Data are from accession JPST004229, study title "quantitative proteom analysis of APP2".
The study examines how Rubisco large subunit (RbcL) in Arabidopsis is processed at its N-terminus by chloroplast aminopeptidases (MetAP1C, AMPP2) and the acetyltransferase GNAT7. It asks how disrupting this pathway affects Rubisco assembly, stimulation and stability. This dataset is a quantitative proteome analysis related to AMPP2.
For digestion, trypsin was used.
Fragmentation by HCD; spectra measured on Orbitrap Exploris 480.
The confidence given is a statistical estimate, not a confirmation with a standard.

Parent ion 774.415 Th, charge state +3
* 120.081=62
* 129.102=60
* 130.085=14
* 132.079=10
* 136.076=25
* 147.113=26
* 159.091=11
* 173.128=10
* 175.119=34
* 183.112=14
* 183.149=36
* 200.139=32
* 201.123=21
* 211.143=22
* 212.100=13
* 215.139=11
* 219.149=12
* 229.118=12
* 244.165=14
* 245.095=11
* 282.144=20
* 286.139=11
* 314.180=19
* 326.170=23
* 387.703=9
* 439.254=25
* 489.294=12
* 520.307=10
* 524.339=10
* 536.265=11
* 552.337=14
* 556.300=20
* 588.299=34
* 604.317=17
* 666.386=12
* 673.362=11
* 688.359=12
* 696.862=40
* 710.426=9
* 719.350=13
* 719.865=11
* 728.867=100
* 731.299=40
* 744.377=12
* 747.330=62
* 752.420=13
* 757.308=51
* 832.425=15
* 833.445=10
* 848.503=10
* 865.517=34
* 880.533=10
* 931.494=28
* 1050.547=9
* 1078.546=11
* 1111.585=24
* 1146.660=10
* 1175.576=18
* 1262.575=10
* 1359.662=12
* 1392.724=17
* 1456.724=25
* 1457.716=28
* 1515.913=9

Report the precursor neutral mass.
Neutral mass = 3 × (m/z − 1.00728) = 2320.223 Da.

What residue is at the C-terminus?
Arginine [R].

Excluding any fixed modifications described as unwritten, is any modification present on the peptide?
Yes, the following: oxidation on M13.

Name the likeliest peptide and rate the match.
AKNPLDLLPPSPM[Oxidation]VLDDWKR
Assignment confidence: confident
Other candidates: none found

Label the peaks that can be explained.
728.867 [y12++]; 696.862 [y12-CH4SO++]; 588.299 [y9++]; 865.517 [b8]; 175.119 [y1]; 200.139 [b2]; 931.494 [y7]; 1457.716 [y12 iso1]; 1456.724 [y12]; 439.254 [int(PLDL)]; 1111.585 [y9-CH4SO]; 326.170 [int(PLD)]; 556.300 [y9-CH4SO++]; 282.144 [int(PPS)]; 314.180 [b3]; 1175.576 [y9]; 1392.724 [y12-CH4SO]; 604.317 [y4]; 832.425 [y6]; 552.337 [int(PLDLL)]; 183.112 [b2-NH3]; 752.420 [b7]; 719.350 [y5]; 489.294 [y3]; 1359.662 [y11]; 1078.546 [y8]; 159.091 [immonium W]; 719.865 [y12-H2O++]; 833.445 [y14-NH3++]; 1146.660 [b11]; 848.503 [b8-NH3]

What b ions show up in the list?
b2, b3, b7, b8 and b11.